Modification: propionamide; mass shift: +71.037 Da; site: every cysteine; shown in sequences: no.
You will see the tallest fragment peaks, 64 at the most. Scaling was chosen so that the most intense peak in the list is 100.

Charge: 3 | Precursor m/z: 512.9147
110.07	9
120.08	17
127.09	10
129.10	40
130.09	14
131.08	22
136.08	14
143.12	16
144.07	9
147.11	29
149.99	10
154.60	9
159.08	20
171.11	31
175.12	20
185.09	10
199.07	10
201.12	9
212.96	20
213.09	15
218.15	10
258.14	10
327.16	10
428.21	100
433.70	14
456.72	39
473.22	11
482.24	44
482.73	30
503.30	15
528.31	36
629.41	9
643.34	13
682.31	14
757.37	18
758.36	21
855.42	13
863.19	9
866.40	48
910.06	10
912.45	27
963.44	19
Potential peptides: {"SASASVAPPSSYQER": "75%", "something unlisted": "25%"}
Precursor neutral mass: 1535.722 Da
Ion assignments:
866.40 y7
482.24 y8++
131.08 a2
159.08 b2
175.12 y1
963.44 y8
682.31 y5
433.70 y7++
136.08 Imm-Y
855.42 b10
473.22 y8-H2O++
258.14 int. ASV

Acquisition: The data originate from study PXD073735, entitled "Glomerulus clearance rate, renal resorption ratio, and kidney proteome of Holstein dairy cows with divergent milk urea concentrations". The biological material was derived from Bos taurus. The sample: strain: German Holstein; material: kidney cortex and medulla; medium: total mixed ration, 15% crude protein. Digestion was done with trypsin. Measured on Q Exactive HF.